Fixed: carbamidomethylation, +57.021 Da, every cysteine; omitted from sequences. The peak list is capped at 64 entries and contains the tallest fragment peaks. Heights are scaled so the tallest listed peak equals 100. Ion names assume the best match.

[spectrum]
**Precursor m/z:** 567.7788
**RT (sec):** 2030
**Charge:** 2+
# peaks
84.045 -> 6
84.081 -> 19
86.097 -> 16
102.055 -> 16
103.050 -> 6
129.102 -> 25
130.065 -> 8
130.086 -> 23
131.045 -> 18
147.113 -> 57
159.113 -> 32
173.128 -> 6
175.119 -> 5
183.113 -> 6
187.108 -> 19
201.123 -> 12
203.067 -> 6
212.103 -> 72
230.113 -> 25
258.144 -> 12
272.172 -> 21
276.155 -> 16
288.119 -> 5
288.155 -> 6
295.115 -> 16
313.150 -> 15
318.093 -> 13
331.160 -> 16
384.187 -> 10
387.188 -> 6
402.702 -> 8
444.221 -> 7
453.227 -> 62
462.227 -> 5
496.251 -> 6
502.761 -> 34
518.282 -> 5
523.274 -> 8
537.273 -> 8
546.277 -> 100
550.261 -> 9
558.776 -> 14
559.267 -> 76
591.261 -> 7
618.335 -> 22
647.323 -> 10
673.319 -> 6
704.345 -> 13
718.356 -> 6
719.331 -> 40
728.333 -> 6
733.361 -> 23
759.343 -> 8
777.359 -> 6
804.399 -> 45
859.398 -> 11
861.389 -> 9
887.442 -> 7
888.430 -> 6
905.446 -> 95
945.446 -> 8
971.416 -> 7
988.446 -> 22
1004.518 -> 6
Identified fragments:
147.113 y1
276.155 y2
618.335 y4
733.361 y5
804.399 y6
402.702 y6++
905.446 y7
453.227 y7++
1004.518 y8
502.761 y8++
131.045 b1
230.113 b2
331.160 b3
673.319 b6
859.398 b7
988.446 b8
129.102 y1-H2O
130.086 y1-NH3
258.144 y2-H2O
444.221 y3-H2O
887.442 y7-H2O
212.103 b2-H2O
313.150 b3-H2O
384.187 b4-H2O
971.416 b8-NH3
103.050 a1
558.776 p-H2O++
559.267 p-NH3++
173.128 VT-CO internal
183.113 VT-H2O internal
201.123 VT internal
288.119 TAD internal
387.188 VTAD internal
84.045 E-H2O immonium
84.081 K-NH3 immonium
102.055 E immonium
Peptide call: [Carbamyl]-SVTADRWEK
Confidence: 99%
Molecular formula: C48H75N15O17
Precursor mass error: -3.1 ppm
Explained intensity: 67%
Bonds covered: 8 of 8
Protein match: Remodeling and spacing factor 1 (RSF1, Q96T23)
Position in protein: 81-89
Species: Homo sapiens
Neutral mass: 1133.543 Da
Order not shown by the fragments: none

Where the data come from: The sample material stems from Homo sapiens. Recorded for this sample: strain: U2OS; treatment: hydroxyurea; time: 24 h; extract: His10-SUMO-2 conjugate purification (denaturing). Protein cleavage by trypsin. The fragments were produced by HCD.